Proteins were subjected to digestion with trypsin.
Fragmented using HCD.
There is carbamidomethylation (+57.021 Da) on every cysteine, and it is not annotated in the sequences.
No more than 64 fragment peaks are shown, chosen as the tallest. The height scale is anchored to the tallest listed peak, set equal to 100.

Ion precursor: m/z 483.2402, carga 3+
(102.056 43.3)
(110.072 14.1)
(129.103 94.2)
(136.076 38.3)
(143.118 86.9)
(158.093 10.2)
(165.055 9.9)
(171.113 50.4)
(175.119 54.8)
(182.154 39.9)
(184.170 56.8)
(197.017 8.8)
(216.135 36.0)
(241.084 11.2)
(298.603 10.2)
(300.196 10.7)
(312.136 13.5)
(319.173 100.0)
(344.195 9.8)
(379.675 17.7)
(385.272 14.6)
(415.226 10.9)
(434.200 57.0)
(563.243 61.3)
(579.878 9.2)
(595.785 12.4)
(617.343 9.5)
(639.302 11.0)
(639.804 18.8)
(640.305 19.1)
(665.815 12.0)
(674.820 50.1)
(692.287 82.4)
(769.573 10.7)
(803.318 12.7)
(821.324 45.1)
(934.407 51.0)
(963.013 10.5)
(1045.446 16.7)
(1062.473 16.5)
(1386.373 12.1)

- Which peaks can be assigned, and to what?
  175.12 → y1 +R
319.17 → y3 +GS
434.20 → y4 +D
563.24 → y5 +E
692.29 → y6 +E
821.32 → y7 +E
934.41 → y8 +L
1062.47 → y9 +Q
595.79 → y10 2+ +K
639.30 → y11 2+ +S
674.82 → y12 2+ +A
171.11 → b2 +VA
158.09 → y1-NH3
803.32 → y7-H2O
1045.45 → y9-NH3
665.82 → y12-H2O 2+
143.12 → a2
216.14 → SK internal
344.20 → SKQ internal
102.06 → imm. E

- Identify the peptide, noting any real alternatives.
  VASKQLEEEDGSR
Chance of being right: 0.99

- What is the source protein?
  Coatomer subunit gamma-1 (COPG1, Q9Y678), residues 235 to 247.

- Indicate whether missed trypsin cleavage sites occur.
  1 (after K4).

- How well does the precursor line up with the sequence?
  Taking 483.2390 as the calculated m/z, the error equals +2.6 ppm.